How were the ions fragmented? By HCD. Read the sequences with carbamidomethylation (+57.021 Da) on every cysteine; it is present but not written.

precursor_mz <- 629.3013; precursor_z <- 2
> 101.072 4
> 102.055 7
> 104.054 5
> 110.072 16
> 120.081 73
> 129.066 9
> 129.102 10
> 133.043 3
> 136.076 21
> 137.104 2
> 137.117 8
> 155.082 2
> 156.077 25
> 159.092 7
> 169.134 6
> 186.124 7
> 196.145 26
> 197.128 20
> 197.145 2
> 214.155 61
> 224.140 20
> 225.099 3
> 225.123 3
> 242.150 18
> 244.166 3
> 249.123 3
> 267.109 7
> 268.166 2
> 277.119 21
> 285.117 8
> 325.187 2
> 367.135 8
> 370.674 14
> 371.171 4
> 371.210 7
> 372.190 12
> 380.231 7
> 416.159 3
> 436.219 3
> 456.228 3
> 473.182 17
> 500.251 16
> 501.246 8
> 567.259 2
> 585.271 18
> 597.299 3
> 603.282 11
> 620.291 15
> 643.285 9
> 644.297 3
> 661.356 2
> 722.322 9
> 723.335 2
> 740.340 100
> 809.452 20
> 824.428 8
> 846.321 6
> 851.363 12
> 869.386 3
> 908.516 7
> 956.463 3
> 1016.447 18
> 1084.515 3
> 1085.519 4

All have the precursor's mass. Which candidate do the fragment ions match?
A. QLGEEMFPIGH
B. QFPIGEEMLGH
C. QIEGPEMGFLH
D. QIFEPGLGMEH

QIFEPGLGMEH (D).

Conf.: 99%
Peak labels: 156.077 y1+, 285.117 y2+, 416.159 y3+, 473.182 y4+, 643.285 y6+, 740.340 y7+, 370.674 y7++, 869.386 y8+, 1016.447 y9+, 242.150 b2+, 267.109 y2-H2O+, 722.322 y7-H2O+, 851.363 y8-H2O+, 224.140 b2-H2O+, 225.123 b2-NH3+, 371.210 b3-H2O+, 372.190 b3-NH3+, 500.251 b4-H2O+, 597.299 b5-H2O+, 824.428 b8-H2O+, 956.463 b9-NH3+, 1084.515 b10-H2O+, 101.072 a1+, 214.155 a2+, 620.291 prec-H2O++, 155.082 PG internal, 249.123 FE-CO internal, 268.166 PGL internal, 277.119 FE internal, 325.187 PGLG internal, 456.228 PGLGM internal, 585.271 PGLGME internal, 102.055 imm E, 104.054 imm M, 110.072 imm H, 120.081 imm F, 1085.519 b10-H2O+ isotope